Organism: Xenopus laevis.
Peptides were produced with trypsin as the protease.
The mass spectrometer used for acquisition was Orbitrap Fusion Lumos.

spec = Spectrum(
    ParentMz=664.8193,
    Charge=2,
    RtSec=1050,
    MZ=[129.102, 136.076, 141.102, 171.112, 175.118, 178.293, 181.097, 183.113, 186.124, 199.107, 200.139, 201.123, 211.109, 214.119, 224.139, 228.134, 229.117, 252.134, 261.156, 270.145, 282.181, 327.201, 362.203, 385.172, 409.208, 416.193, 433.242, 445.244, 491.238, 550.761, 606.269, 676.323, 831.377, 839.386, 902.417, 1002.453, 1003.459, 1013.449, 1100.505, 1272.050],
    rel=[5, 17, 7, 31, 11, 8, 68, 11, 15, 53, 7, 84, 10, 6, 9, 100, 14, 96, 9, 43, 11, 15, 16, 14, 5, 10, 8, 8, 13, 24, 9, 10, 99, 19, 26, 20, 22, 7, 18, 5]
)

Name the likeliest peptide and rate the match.
  DIPTAPQDMNAR [firm]

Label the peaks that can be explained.
175.118: y1
491.238: y4
606.269: y5
831.377: y7
416.193: y7^2
902.417: y8
1003.459: y9
1100.505: y10
550.761: y10^2
229.117: b2
211.109: b2-H2O
409.208: b4-H2O
201.123: a2
252.134: internal-PTA-H2O
270.145: internal-PTA

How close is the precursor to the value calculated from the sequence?
Error +3.8 ppm vs. calculated m/z 664.8168.